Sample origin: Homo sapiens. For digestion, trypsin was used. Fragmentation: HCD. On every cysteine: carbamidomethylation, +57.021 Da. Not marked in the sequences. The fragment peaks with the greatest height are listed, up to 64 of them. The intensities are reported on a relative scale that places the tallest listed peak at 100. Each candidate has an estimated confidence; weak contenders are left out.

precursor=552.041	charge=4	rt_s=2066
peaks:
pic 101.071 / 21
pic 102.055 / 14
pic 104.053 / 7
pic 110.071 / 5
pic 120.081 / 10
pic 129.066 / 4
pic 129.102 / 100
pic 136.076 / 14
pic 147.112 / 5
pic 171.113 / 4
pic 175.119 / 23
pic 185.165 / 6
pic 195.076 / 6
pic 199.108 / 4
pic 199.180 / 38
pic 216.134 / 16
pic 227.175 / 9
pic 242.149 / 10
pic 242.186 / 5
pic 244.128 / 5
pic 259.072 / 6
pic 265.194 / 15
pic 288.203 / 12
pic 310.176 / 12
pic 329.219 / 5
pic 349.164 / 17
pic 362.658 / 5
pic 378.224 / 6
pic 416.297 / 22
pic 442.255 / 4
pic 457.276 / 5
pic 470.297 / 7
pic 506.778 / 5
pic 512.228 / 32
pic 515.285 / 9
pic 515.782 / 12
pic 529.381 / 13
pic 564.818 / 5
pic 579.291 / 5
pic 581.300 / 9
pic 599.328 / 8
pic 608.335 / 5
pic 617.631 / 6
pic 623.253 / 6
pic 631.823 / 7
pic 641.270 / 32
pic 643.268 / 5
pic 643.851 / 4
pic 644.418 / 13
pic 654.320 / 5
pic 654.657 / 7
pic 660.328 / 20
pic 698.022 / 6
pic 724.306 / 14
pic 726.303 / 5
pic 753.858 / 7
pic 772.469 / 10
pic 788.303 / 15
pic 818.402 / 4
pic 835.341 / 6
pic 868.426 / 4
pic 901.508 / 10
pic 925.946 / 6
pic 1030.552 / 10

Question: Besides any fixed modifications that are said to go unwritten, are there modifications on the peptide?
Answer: The answer is no.

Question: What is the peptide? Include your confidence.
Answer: LLKDTKDETMEEQDIKLR, very strong

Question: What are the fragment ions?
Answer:
a2 199.180
y1 175.119
y3 416.297
immonium Q 101.071
y16+++ 660.328
y4++ 265.194
immonium E 102.055
y4 529.381
y2 288.203
y8++ 515.782
y7 901.508
y6 772.469
y8 1030.552
y9++ 581.300
b2 227.175
y12++ 753.858
b4 470.297
y10++ 631.823
immonium M 104.053
y15++ 925.946
y17+++ 698.022
y15+++ 617.631
y6-NH3++ 378.224
y14+++ 579.291
y8-H2O++ 506.778
y14++ 868.426
y7-H2O++ 442.255

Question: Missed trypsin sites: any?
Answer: 3; cleavage was missed after K3, K6 and K16.

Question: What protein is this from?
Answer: Coiled-coil domain-containing protein 39 (CCDC39, Q9UFE4), residues 812 to 829.

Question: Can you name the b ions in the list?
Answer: b2 and b4.